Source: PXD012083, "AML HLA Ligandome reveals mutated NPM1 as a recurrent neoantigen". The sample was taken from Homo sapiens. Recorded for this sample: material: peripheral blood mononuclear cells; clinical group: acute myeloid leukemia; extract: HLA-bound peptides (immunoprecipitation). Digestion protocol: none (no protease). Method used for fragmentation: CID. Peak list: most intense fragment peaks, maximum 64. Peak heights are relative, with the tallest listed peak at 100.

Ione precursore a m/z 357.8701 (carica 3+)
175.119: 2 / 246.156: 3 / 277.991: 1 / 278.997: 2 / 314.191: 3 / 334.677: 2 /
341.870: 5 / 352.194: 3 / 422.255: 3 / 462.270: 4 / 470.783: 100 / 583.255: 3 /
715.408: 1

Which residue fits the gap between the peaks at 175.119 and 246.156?
Measured gap 71.037 versus residue mass 71.037: a match to alanine (A).

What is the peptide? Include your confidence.
MPKDIQLAR
Probability: 99%

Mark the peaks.
175.119	y1
246.156	y2
314.191	y8 3+
352.194	precursor-NH3 3+
422.255	y7 2+
462.270	y8-NH3 2+
470.783	y8 2+
715.408	y6